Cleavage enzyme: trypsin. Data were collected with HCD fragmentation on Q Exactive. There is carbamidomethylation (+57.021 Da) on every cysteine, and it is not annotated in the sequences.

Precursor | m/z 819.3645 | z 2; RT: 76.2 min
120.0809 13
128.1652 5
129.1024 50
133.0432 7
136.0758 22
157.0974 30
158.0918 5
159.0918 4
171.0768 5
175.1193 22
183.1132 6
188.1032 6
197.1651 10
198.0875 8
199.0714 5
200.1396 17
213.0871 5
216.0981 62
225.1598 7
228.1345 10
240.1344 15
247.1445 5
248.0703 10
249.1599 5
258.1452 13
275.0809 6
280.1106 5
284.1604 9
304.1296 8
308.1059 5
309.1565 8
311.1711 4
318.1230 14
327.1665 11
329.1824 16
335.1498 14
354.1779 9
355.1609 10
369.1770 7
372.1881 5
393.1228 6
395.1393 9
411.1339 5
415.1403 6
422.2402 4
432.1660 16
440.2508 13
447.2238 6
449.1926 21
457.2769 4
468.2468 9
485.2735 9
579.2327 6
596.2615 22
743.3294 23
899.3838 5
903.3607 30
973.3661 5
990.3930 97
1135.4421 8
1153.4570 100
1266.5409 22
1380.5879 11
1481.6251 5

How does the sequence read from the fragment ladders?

The neutral mass calculated from the precursor m/z 819.3645 and charge 2+ is 1636.714 Da.

y-ion ladder, read starting at the C-terminus, from H2O plus a proton (19.018):
y1 175.1193: +156.1015 = R
y2 335.1498: +160.0305 = C(+57.02)
y3 449.1926: +114.0428 = N
y4 596.2615: +147.0689 = F
y5 743.3294: +147.0679 = F
y6 903.3607: +160.0313 = C(+57.02)
y7 990.3930: +87.0323 = S
y8 1153.4570: +163.0640 = Y
y9 1266.5409: +113.0839 = L/I
y10 1380.5879: +114.0470 = N
y11 1481.6251: +101.0372 = T
Intact peptide (MH+) less the final y ion: 156.10 = a gap (could be R, or G + V, in either order)

From the N-terminus, the b series, with one proton (1.007) as its origin:
b? 157.0974: +156.0901 = a gap (could be R, or G + V, in either order)
b? 258.1452: +101.0478 = T
b? 372.1881: +114.0429 = N
b? 485.2735: +113.0854 = L/I

Putting the steps together: [gap 156.0901]TNLYSCFFNCR. This is not a full sequence. Leu and Ile weigh the same, so both are written L.

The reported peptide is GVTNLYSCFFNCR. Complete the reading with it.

The gap of 156.0901 is GV, calculated 156.090.
Calculated mass 1636.713 Da; observed 1636.714 Da.

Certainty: 0.99
Identified fragments: imm F (120.0809); a2 (129.1024); imm C(cam) (133.0432); imm Y (136.0758); b2 (157.0974); y1-NH3 (158.0918); y1 (175.1193); internal-TN-CO (188.1032); internal-TN-H2O (198.0875); internal-NL-CO (200.1396); internal-TN (216.0981); internal-NL (228.1345); b3-H2O (240.1344); internal-SC (248.0703); b3 (258.1452); internal-NC (275.0809); internal-CF-CO (280.1106); internal-CF (308.1059); internal-TNL-H2O (311.1711); y2-NH3 (318.1230); internal-TNL (329.1824); y2 (335.1498); b4-H2O (354.1779); b4-NH3 (355.1609); b4 (372.1881); internal-YSC-H2O (393.1228); internal-SCF (395.1393); internal-YSC (411.1339); y3-NH3 (432.1660); y3 (449.1926); a5 (457.2769); b5-NH3 (468.2468); b5 (485.2735); y4-NH3 (579.2327); y4 (596.2615); y5 (743.3294); y6 (903.3607); y7-NH3 (973.3661); y7 (990.3930); y8-H2O (1135.4421); y8 (1153.4570); y9 (1266.5409); y10 (1380.5879); y11 (1481.6251)